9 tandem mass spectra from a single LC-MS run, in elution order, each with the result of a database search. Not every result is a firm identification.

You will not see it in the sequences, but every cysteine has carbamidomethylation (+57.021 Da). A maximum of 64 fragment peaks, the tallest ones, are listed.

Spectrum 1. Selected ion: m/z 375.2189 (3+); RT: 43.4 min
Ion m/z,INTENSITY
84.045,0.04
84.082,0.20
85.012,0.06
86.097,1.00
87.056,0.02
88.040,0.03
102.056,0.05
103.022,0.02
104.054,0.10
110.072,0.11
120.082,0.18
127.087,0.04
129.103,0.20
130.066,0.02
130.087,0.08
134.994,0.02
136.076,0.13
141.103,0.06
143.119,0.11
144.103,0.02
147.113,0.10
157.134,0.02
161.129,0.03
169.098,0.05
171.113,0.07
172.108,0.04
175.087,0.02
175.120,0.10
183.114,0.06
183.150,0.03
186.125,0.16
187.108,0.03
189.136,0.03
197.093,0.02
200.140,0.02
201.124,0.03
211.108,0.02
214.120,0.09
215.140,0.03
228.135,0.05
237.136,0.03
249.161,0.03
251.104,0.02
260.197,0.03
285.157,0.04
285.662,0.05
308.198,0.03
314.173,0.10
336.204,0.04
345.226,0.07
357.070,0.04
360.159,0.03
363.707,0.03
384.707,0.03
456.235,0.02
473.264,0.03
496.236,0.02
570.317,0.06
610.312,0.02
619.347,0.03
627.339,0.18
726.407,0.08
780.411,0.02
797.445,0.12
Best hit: INVAVGPHFR[Methyl]
Estimated confidence: 0.90
Monoisotopic mass: 1122.6298 Da
Mass error: +4.5 ppm
Share of listed intensity explained: 59%
Bond coverage: 8 of 9
From protein: Hemerythrin-like domain-containing protein (KsCSTR_01370, Q1PV08)
Fragment matches: y1 189.14, y2 336.20, y3 473.26, y3++ 237.14, y4 570.32, y4++ 285.66, y5 627.34, y5++ 314.17, y6 726.41, y6++ 363.71, y7 797.45, b2 228.14, y1-NH3 172.11, y3-NH3 456.24, y5-NH3 610.31, y7-NH3 780.41, b2-NH3 211.11, a2 200.14, internal VA-CO 143.12, internal VA 171.11, internal NV-CO 186.13, internal NV 214.12, internal NVA 285.16, imm L/I 86.10, imm N 87.06, imm H 110.07, imm F 120.08

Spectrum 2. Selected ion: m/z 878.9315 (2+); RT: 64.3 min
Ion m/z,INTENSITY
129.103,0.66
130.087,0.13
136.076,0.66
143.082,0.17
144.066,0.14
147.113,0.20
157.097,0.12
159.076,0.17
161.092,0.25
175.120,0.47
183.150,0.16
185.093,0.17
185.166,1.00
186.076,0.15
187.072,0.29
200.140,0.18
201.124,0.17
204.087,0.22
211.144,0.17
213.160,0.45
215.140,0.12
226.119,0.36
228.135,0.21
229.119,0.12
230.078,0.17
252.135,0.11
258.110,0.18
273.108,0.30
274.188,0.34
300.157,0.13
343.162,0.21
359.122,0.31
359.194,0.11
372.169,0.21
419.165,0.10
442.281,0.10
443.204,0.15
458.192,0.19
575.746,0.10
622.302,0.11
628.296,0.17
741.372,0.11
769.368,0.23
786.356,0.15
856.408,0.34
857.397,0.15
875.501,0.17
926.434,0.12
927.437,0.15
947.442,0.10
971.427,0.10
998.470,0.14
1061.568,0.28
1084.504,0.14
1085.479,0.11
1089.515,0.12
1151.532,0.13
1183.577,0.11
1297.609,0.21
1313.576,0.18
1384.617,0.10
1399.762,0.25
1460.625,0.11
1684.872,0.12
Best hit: VLNDEVAYHAANIDAAA
Estimated confidence: 0.55
Fragment matches: y2 161.09, b2 213.16, b7 741.37, b11 1183.58, b12 1297.61, y2-H2O 143.08, y7-NH3 628.30, y10-H2O 998.47, a2 185.17, internal DAA 258.11, internal EVA 300.16, internal LND 343.16, internal NDE 359.12, internal AYH 372.17, internal AYHA 443.20, internal NDEV 458.19, imm Y 136.08

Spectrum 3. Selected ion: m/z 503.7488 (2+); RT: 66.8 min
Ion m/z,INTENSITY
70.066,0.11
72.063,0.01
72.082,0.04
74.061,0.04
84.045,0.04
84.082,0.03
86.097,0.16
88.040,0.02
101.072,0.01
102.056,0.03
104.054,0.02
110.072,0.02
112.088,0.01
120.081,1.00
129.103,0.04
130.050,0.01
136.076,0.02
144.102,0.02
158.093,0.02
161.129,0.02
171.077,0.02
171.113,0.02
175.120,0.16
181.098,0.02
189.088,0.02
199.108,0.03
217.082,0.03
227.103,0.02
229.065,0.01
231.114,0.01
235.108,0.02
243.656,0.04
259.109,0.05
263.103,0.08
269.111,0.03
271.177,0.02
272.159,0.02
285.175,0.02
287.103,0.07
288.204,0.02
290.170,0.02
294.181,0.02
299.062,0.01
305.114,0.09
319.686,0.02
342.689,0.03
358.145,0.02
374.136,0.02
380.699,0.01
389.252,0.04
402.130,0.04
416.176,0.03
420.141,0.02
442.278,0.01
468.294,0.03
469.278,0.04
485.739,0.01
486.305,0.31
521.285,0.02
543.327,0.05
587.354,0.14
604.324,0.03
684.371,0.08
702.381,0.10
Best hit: [Formyl]-EFDTPTLR
Estimated confidence: 0.75
Fragment matches: y1 175.12, y2 288.20, y3 389.25, y4 486.31, y4++ 243.66, y5 587.35, y5++ 294.18, y6 702.38, b2 305.11, b3 420.14, y1-NH3 158.09, y2-NH3 271.18, y4-H2O 468.29, y4-NH3 469.28, y5-H2O++ 285.18, y6-H2O 684.37, y6-H2O++ 342.69, b2-H2O 287.10, b3-H2O 402.13, a1 130.05, internal TP-CO 171.11, internal TP-H2O 181.10, internal DT-CO 189.09, internal TP 199.11, internal DT 217.08, internal FD-CO 235.11, internal FD 263.10, imm P 70.07, imm T 74.06, imm E-H2O 84.05, imm L/I 86.10, imm D 88.04, imm E 102.06, imm R-NH3 112.09, imm F 120.08

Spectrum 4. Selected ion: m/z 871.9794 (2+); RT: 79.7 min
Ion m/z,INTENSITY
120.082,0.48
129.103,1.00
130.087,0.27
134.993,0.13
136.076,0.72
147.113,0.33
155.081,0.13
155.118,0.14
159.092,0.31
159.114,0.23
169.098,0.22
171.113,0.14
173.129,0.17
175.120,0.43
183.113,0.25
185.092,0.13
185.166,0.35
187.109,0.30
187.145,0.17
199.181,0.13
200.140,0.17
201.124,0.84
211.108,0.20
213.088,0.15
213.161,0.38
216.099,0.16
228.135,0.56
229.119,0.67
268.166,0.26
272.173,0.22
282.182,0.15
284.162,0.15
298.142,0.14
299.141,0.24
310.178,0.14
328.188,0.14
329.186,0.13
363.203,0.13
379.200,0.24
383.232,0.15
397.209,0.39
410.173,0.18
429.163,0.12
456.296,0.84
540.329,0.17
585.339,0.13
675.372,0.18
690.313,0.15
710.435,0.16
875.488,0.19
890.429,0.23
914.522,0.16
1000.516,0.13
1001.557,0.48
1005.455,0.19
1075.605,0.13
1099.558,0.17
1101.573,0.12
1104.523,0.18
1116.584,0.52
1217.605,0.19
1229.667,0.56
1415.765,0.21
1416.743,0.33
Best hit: unknown

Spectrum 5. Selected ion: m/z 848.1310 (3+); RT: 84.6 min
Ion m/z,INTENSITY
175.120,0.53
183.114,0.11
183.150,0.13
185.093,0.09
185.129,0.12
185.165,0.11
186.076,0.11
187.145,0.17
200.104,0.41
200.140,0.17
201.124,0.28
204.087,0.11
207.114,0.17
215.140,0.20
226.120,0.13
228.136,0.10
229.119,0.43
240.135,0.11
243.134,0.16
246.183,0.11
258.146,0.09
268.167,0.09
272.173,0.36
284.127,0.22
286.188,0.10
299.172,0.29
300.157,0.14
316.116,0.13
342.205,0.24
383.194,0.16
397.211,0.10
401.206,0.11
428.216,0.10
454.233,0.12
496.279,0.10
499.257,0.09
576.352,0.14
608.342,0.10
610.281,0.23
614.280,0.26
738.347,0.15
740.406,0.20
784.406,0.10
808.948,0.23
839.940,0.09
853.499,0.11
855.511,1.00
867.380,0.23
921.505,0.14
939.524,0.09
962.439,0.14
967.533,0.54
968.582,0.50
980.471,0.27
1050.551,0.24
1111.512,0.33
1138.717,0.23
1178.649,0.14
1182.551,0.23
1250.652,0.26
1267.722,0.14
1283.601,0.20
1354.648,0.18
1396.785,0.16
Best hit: GRVEIGQLNPGEIKEAELTFNVK as its M+1 isotope
Estimated confidence: 0.90
Monoisotopic mass: 2540.3599 Da
Share of listed intensity explained: 14%
Bond coverage: 9 of 22
Fragment matches: y2 246.18, y5 608.34, y8 921.51, y9 1050.55, y10 1178.65, b7 740.41, b8 853.50, b9 967.53, b12 1250.65

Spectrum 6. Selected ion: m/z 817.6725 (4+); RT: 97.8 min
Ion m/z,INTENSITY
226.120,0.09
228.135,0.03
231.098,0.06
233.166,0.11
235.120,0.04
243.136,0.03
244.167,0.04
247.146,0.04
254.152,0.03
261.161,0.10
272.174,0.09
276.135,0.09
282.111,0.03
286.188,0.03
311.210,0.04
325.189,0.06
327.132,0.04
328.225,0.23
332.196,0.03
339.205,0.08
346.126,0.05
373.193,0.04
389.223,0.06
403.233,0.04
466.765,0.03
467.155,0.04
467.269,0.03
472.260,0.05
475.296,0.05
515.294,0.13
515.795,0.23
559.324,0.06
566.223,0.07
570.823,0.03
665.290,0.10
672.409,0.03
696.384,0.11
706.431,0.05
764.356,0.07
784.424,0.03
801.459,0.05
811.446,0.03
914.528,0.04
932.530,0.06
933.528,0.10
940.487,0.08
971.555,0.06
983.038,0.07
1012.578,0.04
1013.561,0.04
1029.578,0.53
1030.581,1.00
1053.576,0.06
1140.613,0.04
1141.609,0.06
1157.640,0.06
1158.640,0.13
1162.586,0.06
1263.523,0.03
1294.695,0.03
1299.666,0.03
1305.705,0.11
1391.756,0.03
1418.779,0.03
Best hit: TEDPNLGGEEFLPHFQALNDKIEIGVANAK as its M+1 isotope
Estimated confidence: 0.85
Monoisotopic mass: 3265.6255 Da
Share of listed intensity explained: 30%
Bond coverage: 9 of 29
Fragment matches: y3 332.20, y4 403.23, y6 559.32, y7 672.41, y8 801.46, y9 914.53, y18++ 983.04, b2 231.10, b3 346.13, y8-NH3 784.42, y11-NH3++ 570.82, y19-H2O++ 1030.58, internal LGG 228.14, internal PNL 325.19, internal DPN 327.13

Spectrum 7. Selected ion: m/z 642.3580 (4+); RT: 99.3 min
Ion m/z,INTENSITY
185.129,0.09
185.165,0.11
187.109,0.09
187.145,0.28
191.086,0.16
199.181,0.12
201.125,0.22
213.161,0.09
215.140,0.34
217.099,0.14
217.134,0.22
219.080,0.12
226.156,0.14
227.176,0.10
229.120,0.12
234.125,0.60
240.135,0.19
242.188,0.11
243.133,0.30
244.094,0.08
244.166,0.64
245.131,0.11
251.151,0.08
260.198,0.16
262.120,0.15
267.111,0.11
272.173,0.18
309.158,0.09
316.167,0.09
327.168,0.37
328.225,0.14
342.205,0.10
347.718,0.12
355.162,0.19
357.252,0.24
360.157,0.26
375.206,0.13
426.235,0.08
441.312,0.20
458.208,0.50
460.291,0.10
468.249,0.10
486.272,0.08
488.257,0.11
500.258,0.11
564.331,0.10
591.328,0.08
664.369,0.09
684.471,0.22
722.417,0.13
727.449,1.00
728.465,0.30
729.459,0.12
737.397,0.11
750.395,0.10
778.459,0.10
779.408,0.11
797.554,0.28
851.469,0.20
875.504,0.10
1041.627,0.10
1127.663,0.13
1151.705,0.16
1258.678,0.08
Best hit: NFLEEAIGHLTTISGQKPAVTVAR[Methyl]
Estimated confidence: 0.35
Fragment matches: y4 460.29, y7 727.45, y11 1127.66, y11++ 564.33, y15++ 778.46, y17++ 875.50, b2 262.12, b3 375.21, a2 234.13

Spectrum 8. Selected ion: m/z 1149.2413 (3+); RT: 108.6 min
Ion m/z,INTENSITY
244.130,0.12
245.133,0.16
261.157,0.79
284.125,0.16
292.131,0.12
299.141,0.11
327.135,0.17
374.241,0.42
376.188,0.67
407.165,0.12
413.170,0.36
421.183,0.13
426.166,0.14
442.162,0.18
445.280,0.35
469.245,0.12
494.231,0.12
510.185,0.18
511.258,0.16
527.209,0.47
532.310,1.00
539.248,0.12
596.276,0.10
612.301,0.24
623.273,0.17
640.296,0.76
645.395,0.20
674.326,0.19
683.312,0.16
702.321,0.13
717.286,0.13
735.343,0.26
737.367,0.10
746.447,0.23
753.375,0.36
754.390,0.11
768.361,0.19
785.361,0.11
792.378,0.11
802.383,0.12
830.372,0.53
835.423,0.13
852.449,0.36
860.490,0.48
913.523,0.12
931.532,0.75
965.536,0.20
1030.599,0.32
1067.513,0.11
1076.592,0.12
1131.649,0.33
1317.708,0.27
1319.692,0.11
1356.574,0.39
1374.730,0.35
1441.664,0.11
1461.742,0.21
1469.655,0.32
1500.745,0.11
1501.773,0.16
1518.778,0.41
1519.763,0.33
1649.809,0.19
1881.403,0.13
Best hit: LFDYYGAPDAENIIVIMGSGGETVANTISALNK as its M+2 isotope
Estimated confidence: 0.98
Monoisotopic mass: 3442.6966 Da
Share of listed intensity explained: 73%
Bond coverage: 21 of 32
From protein: Pyruvate:ferredoxin (Flavodoxin) oxidoreductase (nifJ, Q1Q552)
Fragment matches: y3 374.24, y4 445.28, y5 532.31, y6 645.40, y7 746.45, y8 860.49, y9 931.53, y10 1030.60, y11 1131.65, y13 1317.71, y14 1374.73, y15 1461.74, y16 1518.78, y17 1649.81, b2 261.16, b3 376.19, b4 539.25, b5 702.32, b7 830.37, b12 1356.57, b13 1469.66, y2-NH3 244.13, y9-H2O 913.52, y16-H2O 1500.75, y16-NH3 1501.77, a4 511.26, a7 802.38, a13 1441.66, internal IM 245.13, internal APD 284.13, internal YGA 292.13, internal YY-CO 299.14, internal YY 327.14, internal PDAE 413.17, internal FDY 426.17, internal DYY 442.16, internal PDAEN 527.21, internal PDAENI 640.30

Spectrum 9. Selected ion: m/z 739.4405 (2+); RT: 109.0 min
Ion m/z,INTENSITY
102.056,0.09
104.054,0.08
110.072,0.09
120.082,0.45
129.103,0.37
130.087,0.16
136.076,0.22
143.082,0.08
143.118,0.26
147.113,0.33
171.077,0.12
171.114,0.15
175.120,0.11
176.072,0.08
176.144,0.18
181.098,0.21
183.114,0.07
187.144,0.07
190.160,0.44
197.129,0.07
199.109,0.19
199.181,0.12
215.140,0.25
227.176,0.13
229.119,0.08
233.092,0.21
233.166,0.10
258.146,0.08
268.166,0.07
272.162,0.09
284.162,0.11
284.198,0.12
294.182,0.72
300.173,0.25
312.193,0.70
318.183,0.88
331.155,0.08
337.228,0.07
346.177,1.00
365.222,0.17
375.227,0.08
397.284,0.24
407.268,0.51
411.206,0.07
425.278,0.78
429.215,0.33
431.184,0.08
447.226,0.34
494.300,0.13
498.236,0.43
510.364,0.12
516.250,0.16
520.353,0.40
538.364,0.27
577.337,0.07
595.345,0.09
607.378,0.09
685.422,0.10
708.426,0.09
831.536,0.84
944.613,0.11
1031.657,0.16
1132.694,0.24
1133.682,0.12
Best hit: [Formyl]-FGITSIPTIILFK
Estimated confidence: 0.90
Monoisotopic mass: 1476.8592 Da
Mass error: +4.9 ppm
Share of listed intensity explained: 71%
Bond coverage: 10 of 12
From protein: Thioredoxin (trxA, Q1PY25)
Fragment matches: y1 147.11, y2 294.18, y3 407.27, y4 520.35, y7 831.54, y8 944.61, y9 1031.66, y10 1132.69, b1 176.07, b2 233.09, b3 346.18, b4 447.23, y1-H2O 129.10, y1-NH3 130.09, b4-H2O 429.22, b5-H2O 516.25, a3 318.18, internal GI-CO 143.12, internal GI 171.11, internal PT-H2O 181.10, internal IT-CO 187.14, internal IT-H2O 197.13, internal PT 199.11, internal II-CO 199.18, internal IT 215.14, internal II 227.18, internal GIT 272.16, internal IPT 312.19, internal IPTI 425.28, internal PTIIL 538.36, imm F 120.08

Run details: The study covers Candidatus Kuenenia stuttgartensis and Candidatus Brocadia sapporoensis. Bead-beating lysis, TCA precipitation, reduction/alkylation, trypsin digestion, HLB desalting, optional ZIC glycopeptide enrichment or in-gel digestion; nanoLC C18 on Q Exactive Plus, DDA top10 (MS2 17K or 140K resolution). Sample conditions: material: enrichment culture biomass. Protease used: trypsin. The fragmentation method was HCD.